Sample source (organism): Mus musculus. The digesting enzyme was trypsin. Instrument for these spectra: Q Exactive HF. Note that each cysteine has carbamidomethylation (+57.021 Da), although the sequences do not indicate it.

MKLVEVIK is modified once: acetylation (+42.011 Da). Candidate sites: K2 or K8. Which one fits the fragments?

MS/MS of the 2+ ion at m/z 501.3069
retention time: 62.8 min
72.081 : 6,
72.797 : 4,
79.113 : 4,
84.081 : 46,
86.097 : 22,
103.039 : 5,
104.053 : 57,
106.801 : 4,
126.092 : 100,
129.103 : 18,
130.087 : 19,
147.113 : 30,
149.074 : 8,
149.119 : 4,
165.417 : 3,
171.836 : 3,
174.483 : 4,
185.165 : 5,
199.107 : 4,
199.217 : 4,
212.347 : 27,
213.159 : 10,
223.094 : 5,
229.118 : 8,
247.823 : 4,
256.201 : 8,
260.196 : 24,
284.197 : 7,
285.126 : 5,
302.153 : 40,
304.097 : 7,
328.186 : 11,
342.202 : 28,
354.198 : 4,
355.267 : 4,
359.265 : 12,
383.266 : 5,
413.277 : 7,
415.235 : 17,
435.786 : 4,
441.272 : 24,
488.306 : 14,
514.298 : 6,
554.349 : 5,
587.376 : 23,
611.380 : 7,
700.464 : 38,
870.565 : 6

Localization to K2 is in line with y1 at 147.113, b2 at 302.153 and y6 at 700.464; localization to K8 is not. Localized to K2: MK(+42.01)LVEVIK.

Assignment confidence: 99%
Fragment assignments:
imm K(ac)-NH3	126.092
imm M	104.053
imm K-NH3	84.081
b2	302.153
y6	700.464
y1	147.113
LVE internal	342.202
y2	260.196
LVEV internal	441.272
y5	587.376
imm L/I	86.097
y1-NH3	130.087
y1-H2O	129.103
b3	415.235
y4	488.306
y3	359.265
VEV internal	328.186
LV internal	213.159
VE internal	229.118
K(+42.01)L-CO internal	256.201
K(+42.01)L internal	284.197
imm V	72.081
y7	870.565
LV-CO internal	185.165
K(+42.01)LV internal	383.266
b2-NH3	285.126
y7 2+	435.786